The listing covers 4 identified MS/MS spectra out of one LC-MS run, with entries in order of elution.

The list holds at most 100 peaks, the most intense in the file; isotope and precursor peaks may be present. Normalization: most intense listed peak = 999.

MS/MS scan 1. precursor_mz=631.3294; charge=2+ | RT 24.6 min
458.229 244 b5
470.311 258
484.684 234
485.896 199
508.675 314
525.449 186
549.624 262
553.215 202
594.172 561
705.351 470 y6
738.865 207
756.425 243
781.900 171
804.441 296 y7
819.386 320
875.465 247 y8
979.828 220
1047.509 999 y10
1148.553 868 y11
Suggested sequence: ITGDAVEGC[+57.0215]VLK
Confidence: 90%
Monoisotopic mass: 1260.6384 Da | Precursor mass error: +4.6 ppm | Intensity explained: 48%

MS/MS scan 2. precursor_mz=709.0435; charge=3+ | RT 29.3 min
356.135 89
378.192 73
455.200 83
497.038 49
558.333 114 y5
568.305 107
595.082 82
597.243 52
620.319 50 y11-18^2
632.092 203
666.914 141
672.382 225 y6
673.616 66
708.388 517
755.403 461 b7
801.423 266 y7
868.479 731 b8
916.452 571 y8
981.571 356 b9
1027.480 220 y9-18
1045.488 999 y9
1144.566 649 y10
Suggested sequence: TAKPEEVLIVEDENGNIVR
Confidence: 90%
Monoisotopic mass: 2124.1063 Da | Precursor mass error: +1.1 ppm | Intensity explained: 76%

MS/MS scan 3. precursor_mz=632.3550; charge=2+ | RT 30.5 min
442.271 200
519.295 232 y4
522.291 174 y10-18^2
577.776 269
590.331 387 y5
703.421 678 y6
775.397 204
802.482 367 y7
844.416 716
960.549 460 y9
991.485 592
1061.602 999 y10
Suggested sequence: TTTGTVIAC[+57.0215]LVK
Confidence: 99%
Monoisotopic mass: 1262.6904 Da | Precursor mass error: +4.0 ppm | Intensity explained: 62%

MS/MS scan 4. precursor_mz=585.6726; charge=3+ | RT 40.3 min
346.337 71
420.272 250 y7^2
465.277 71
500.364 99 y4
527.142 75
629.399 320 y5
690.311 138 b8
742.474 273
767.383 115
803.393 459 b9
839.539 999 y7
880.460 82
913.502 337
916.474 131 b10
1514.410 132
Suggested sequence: SGGSGKDTLLPLEVLLR
Confidence: 90%
Monoisotopic mass: 1753.9938 Da | Precursor mass error: +1.2 ppm | Intensity explained: 67%

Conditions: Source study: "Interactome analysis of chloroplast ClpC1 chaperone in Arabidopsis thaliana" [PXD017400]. The sample was taken from Arabidopsis thaliana. The digestion used trypsin. The spectra were recorded on Q Exactive.